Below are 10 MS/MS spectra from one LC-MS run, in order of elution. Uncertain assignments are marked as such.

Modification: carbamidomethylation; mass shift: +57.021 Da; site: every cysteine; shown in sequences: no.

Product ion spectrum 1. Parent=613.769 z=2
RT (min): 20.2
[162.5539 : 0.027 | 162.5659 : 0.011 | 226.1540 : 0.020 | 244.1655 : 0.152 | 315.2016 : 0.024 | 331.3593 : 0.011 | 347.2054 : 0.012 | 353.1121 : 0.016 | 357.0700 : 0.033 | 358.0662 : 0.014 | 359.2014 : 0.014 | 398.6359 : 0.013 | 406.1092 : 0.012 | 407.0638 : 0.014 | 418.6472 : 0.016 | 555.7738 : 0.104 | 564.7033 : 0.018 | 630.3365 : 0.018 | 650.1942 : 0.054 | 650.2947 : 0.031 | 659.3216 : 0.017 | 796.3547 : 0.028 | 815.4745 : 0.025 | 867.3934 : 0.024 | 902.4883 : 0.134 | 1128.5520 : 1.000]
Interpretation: (ac)-S(ph)DSGKDTVAPK
Conf.: very high
Calculated monoisotopic mass: 1225.5228 Da
Peak identities:
| m/z | ion |
|---|---|
| 244.1655 | y(2) |
| 315.2016 | y(3) |
| 630.3365 | y(6) |
| 815.4745 | y(8) |
| 902.4883 | y(9) |
| 226.1540 | y(2)-H2O |

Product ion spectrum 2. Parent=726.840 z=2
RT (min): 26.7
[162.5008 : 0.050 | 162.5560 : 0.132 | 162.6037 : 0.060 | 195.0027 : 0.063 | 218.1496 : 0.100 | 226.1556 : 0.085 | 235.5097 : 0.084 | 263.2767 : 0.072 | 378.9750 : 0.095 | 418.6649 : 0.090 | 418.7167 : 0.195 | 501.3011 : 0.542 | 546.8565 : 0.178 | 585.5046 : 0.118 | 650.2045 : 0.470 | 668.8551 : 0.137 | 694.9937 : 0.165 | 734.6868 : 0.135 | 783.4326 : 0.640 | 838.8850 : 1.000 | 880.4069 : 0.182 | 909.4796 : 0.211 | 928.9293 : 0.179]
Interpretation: LGSSTGS(ph)PGQPSVAK
Conf.: high
Calculated monoisotopic mass: 1451.6657 Da
Peak identities:
| m/z | ion |
|---|---|
| 218.1496 | y(2) |
| 501.3011 | y(5) |
| 783.4326 | y(8) |
| 909.4796 | y(10)-H3PO4 |

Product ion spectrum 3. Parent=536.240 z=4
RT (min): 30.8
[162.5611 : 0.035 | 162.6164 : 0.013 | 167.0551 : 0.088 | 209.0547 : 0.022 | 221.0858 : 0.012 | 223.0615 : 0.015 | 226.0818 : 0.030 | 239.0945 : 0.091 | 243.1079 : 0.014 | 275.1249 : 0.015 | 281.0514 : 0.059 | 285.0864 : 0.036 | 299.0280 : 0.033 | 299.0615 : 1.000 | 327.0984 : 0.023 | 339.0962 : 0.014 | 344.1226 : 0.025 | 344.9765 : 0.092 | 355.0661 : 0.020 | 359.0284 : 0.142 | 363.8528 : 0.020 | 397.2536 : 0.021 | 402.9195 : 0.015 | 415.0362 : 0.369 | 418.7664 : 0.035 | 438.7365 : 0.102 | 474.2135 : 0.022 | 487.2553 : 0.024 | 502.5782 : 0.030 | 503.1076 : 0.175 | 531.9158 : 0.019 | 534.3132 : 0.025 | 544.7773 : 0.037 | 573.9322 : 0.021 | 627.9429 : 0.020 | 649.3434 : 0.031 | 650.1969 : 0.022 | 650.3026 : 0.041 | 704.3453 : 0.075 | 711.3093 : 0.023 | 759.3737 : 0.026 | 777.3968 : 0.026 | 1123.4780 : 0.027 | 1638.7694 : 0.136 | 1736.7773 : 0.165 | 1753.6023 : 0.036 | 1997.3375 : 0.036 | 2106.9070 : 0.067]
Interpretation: NQYGSSHS(ph)LPDVQDHHIK
Conf.: low
Competing matches: NQYGS(ph)SHSLPDVQDHHIK - very low; NQYGSS(ph)HSLPDVQDHHIK - very low; NQY(ph)GSSHSLPDVQDHHIK - very low
The doubt is over which residue is modified.
Peak identities (first sequence):
| m/z | ion |
|---|---|
| 397.2536 | y(3) |
| 534.3132 | y(4) |
| 649.3434 | y(5) |
| 777.3968 | y(6) |
| 438.7365 | y(7)²⁺ |
| 544.7773 | y(9)²⁺ |
| 1736.7773 | y(15) |
| 243.1079 | b(2) |
| 226.0818 | b(2)-NH3 |

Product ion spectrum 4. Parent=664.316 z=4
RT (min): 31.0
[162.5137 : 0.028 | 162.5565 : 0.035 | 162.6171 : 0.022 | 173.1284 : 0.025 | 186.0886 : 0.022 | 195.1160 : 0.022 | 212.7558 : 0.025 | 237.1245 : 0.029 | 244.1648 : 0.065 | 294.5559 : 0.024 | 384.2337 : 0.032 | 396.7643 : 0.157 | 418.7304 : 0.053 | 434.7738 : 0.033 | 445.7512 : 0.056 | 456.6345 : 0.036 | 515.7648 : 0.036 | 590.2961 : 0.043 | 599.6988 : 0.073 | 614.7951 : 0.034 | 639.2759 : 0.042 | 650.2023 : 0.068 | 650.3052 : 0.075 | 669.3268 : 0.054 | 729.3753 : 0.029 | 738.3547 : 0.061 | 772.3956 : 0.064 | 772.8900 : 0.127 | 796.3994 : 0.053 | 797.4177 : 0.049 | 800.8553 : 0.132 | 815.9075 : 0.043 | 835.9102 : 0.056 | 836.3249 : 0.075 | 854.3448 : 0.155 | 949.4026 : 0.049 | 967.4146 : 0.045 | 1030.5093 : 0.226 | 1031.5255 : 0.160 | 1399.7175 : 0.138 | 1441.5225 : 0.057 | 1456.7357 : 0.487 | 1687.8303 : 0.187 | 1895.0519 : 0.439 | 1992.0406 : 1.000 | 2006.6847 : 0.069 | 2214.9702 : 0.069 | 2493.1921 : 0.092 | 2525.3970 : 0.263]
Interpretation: RVQS(ph)TDSLGSSGGALQPHGLGGHNNK
Conf.: low
Competing matches: RVQST(ph)DSLGSSGGALQPHGLGGHNNK - very low
The doubt is over which residue is modified.
Peak identities (first sequence):
| m/z | ion |
|---|---|
| 796.3994 | y(8) |
| 1030.5093 | y(10) |
| 515.7648 | y(10)²⁺ |
| 1399.7175 | y(14) |
| 1456.7357 | y(15) |
| 772.3956 | y(16)²⁺ |
| 815.9075 | y(17)²⁺ |
| 1687.8303 | y(18) |
| 384.2337 | b(3) |
| 854.3448 | b(7) |
| 967.4146 | b(8) |
| 835.9102 | y(18)-NH3²⁺ |
| 669.3268 | b(6)-H3PO4 |
| 836.3249 | b(7)-H2O |
| 949.4026 | b(8)-H2O |
| 186.0886 | int GGA |

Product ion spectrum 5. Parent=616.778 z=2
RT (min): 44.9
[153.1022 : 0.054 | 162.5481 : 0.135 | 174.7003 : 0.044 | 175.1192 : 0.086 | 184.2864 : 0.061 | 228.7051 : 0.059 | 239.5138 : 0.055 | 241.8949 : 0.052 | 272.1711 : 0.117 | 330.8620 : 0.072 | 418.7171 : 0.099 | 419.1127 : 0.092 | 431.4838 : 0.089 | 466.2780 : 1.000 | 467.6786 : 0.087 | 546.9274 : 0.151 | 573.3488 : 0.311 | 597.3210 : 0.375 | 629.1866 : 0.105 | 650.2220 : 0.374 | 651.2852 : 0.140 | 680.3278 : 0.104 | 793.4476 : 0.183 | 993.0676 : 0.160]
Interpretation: GTS(ph)NPVMPPPR
Conf.: moderate
Competing matches: GT(ph)SNPVMPPPR - very low
The doubt is over which residue is modified.
Peak identities (first sequence):
| m/z | ion |
|---|---|
| 175.1192 | y(1) |
| 272.1711 | y(2) |
| 466.2780 | y(4) |
| 597.3210 | y(5) |
| 793.4476 | y(7) |

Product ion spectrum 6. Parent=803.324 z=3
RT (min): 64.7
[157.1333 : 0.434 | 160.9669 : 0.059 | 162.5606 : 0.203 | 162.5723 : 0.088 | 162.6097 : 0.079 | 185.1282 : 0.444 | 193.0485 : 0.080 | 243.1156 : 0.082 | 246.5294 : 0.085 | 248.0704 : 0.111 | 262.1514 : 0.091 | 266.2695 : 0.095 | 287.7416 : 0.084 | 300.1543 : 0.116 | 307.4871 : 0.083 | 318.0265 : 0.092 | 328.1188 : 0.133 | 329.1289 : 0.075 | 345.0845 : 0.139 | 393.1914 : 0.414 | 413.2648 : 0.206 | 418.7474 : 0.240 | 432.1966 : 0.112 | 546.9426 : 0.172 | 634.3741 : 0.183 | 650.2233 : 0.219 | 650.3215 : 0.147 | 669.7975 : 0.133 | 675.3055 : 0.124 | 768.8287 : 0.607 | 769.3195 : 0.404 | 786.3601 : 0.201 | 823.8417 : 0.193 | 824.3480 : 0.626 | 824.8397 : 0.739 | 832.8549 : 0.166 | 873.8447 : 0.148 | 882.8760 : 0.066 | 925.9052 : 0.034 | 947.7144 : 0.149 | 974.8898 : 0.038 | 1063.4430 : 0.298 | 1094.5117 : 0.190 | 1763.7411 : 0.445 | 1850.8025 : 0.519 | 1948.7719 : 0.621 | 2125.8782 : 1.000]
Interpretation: IADCSVQT(ph)DDEDTEDKLMSR
Conf.: very high
Calculated monoisotopic mass: 2406.9557 Da
Peak identities:
| m/z | ion |
|---|---|
| 262.1514 | y(2) |
| 393.1914 | y(3) |
| 634.3741 | y(5) |
| 1094.5117 | y(9) |
| 669.7975 | y(11)²⁺ |
| 1948.7719 | y(16) |
| 974.8898 | y(16)²⁺ |
| 185.1282 | b(2) |
| 300.1543 | b(3) |
| 768.8287 | y(13)-H3PO4²⁺ |
| 832.8549 | y(14)-H3PO4²⁺ |
| 1763.7411 | y(15)-H3PO4 |
| 1850.8025 | y(16)-H3PO4 |
| 925.9052 | y(16)-H3PO4²⁺ |
| 2125.8782 | y(18)-H3PO4 |
| 1063.4430 | y(18)-H3PO4²⁺ |
| 157.1333 | a(2) |
| 248.0704 | int CS |

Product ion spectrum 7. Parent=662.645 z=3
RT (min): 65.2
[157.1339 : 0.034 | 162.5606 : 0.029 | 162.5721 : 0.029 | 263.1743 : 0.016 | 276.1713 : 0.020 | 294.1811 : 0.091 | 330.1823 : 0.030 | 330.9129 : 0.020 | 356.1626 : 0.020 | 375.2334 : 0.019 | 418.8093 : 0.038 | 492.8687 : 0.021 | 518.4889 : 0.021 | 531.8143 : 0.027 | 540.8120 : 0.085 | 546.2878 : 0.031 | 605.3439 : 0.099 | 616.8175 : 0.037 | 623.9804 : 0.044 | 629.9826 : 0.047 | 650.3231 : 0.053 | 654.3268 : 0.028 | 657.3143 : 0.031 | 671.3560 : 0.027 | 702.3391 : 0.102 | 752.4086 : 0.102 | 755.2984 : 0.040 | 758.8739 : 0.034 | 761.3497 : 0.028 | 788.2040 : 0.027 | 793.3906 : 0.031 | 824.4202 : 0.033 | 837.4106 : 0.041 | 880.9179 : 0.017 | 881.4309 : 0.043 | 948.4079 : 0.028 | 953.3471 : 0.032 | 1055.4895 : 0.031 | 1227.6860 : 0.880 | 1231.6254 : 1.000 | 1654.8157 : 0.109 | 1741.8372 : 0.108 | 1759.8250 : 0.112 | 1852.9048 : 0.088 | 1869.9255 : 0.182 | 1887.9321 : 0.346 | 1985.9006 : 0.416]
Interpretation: KSSS(ph)LGDIREEEAELSR
Conf.: moderate
Competing matches: KS(ph)SSLGDIREEEAELSR - very low
The doubt is over which residue is modified.
Peak identities (first sequence):
| m/z | ion |
|---|---|
| 375.2334 | y(3) |
| 1231.6254 | y(10) |
| 702.3391 | y(12)²⁺ |
| 758.8739 | y(13)²⁺ |
| 755.2984 | b(7) |
| 793.3906 | y(14)-H3PO4²⁺ |
| 1759.8250 | y(16)-H3PO4 |
| 657.3143 | b(7)-H3PO4 |
| 629.9826 | precursor-H3PO4³⁺ |
| 1985.9006 | precursor |

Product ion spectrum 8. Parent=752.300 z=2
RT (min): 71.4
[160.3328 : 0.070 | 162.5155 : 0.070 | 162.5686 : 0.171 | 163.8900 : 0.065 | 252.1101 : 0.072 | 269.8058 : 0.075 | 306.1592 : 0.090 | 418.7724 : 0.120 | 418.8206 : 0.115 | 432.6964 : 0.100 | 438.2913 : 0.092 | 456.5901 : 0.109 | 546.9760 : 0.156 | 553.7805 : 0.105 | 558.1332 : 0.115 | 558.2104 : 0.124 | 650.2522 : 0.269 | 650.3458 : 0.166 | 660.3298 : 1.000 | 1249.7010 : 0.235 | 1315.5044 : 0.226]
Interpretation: STSSS(ph)DAQPAWMR
Conf.: low
Competing matches: STSS(ph)SDAQPAWMR - very low; STS(ph)SSDAQPAWMR - very low; S(ph)TSSSDAQPAWMR - very low
The doubt is over which residue is modified.
Peak identities (first sequence):
| m/z | ion |
|---|---|
| 306.1592 | y(2) |
| 660.3298 | y(5) |
| 1315.5044 | y(11) |

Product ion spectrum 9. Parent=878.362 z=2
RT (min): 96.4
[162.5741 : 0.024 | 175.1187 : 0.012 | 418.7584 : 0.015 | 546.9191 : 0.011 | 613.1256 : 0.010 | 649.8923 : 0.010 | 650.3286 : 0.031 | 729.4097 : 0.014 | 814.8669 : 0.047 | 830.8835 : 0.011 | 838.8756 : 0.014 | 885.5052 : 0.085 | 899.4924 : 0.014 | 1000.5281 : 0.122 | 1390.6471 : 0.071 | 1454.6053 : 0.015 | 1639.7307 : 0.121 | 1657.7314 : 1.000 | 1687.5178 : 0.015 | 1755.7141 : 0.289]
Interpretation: (pyro)-QSS(ph)GSMDDRPSLWAR
Conf.: low
Competing matches: (pyro)-QS(ph)SGSMDDRPSLWAR - very low; (pyro)-QSSGS(ph)MDDRPSLWAR - very low
The doubt is over which residue is modified.
Peak identities (first sequence):
| m/z | ion |
|---|---|
| 175.1187 | y(1) |
| 729.4097 | y(6) |
| 885.5052 | y(7) |
| 1000.5281 | y(8) |
| 1390.6471 | y(12) |
| 1755.7141 | precursor |

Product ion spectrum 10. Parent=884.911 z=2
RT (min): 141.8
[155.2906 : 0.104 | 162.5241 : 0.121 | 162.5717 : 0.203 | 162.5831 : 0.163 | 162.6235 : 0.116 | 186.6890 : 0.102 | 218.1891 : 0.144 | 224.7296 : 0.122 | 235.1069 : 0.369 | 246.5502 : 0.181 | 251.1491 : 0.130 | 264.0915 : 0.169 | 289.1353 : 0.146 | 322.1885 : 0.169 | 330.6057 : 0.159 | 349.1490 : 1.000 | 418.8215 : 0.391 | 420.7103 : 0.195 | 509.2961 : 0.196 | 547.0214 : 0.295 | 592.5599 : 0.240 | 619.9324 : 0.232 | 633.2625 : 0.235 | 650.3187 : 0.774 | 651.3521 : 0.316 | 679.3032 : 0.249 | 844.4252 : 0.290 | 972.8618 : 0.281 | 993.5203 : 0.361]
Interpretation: IHATLDQTLSELNS(ph)F
Conf.: high
Calculated monoisotopic mass: 1767.8080 Da
Peak identities:
| m/z | ion |
|---|---|
| 251.1491 | b(2) |
| 322.1885 | b(3) |
| 651.3521 | b(6) |
| 993.5203 | b(9) |
| 235.1069 | y(2)-H3PO4 |
| 349.1490 | y(3)-H3PO4 |

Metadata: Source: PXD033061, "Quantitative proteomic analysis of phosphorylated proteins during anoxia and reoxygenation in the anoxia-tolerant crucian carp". The origin of the sample is Carassius carassius. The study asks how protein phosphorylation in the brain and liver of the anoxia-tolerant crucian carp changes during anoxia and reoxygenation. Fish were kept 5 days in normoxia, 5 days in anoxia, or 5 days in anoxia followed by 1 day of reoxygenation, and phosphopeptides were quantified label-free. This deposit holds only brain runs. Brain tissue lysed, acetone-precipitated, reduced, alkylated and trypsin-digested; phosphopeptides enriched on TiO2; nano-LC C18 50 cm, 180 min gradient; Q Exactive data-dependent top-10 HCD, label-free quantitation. The proteins had been digested by trypsin. Acquisition was done on Q Exactive.